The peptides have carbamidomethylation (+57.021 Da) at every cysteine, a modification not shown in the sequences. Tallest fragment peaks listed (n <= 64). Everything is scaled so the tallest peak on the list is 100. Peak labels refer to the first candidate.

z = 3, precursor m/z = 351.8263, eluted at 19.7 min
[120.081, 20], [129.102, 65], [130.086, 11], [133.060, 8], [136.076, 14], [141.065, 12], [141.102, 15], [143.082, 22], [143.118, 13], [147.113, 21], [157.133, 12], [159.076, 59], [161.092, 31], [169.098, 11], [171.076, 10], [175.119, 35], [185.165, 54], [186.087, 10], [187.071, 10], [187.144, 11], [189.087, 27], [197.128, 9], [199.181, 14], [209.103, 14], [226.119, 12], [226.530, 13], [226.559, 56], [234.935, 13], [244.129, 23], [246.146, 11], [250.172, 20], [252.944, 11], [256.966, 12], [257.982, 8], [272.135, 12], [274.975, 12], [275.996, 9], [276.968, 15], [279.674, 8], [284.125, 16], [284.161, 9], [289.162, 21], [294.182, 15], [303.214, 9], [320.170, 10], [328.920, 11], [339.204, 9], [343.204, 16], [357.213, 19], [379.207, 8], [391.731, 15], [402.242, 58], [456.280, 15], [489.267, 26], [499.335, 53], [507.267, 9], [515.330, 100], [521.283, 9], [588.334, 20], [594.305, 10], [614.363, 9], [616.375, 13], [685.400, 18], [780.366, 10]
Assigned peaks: 120.081 -> immonium F; 129.102 -> y1-H2O; 130.086 -> y1-NH3; 136.076 -> immonium Y; 147.113 -> y1; 159.076 -> a2; 187.071 -> b2; 294.182 -> y2; 594.305 -> y4; 780.366 -> y6
Best match: DASGEYHFK
Estimated confidence: good, 90%
Elemental formula: C47H64N12O16 | Precursor mass error: +0.7 ppm | Bonds covered: 5 of 8 | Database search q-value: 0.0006

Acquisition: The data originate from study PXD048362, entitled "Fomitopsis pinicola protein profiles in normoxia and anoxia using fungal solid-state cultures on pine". Sample source (organism): Fomitopsis pinicola. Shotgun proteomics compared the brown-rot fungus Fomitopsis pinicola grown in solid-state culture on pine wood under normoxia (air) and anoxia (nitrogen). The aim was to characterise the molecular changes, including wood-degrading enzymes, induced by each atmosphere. The sample was digested using trypsin. MS used: Orbitrap Exploris 480.